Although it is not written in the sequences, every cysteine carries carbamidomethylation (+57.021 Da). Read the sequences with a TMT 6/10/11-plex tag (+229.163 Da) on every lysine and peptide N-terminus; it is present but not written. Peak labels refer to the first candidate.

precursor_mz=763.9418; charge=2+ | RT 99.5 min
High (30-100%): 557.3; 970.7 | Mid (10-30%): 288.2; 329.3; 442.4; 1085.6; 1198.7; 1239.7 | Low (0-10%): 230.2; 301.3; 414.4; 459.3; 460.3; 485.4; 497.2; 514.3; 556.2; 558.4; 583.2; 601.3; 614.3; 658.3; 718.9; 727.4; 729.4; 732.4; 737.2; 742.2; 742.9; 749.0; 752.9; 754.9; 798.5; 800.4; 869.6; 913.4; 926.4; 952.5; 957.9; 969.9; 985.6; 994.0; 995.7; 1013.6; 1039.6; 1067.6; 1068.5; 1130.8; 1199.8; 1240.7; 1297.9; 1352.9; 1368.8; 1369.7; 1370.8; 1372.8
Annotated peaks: 288.2 y2; 301.3 a1; 329.3 b1; 414.4 a2; 442.4 b2; 497.2 y4-NH3; 514.3 y4; 557.3 b3; 558.4 b3 M+1; 614.3 b4; 658.3 y6; 727.4 b5; 729.4 y7; 798.5 b6; 800.4 y8; 869.6 b7; 913.4 y9; 970.7 y10; 1013.6 b9; 1067.6 y11-H2O; 1085.6 y11; 1198.7 y12; 1199.8 y12 M+1; 1239.7 b11; 1240.7 b11 M+1; 1352.9 b12
Rank 1: VIN[+0.9840]GLAAGSPEIR
Conf.: almost certain
Other possibilities: -
Theoretical neutral mass: 1525.8667 Da
Mass error: +1.5 ppm
Intensity explained: 85%
Source protein: Uncharacterized protein (PAPYR_9225, A0ABQ8UDK3)
Protein positions: 690-702

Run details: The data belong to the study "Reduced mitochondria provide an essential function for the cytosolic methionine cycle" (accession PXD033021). Species of origin: Paratrimastix pyriformis. Conditions of this sample: material: cells; tmt channels: differential centrifugation subcellular fractions (LOPIT). Proteins were proteolysed with trypsin. Instrument used: Orbitrap Fusion. Fragmentation used: CID. Low-resolution MS/MS; allow 0.5 m/z on fragment masses.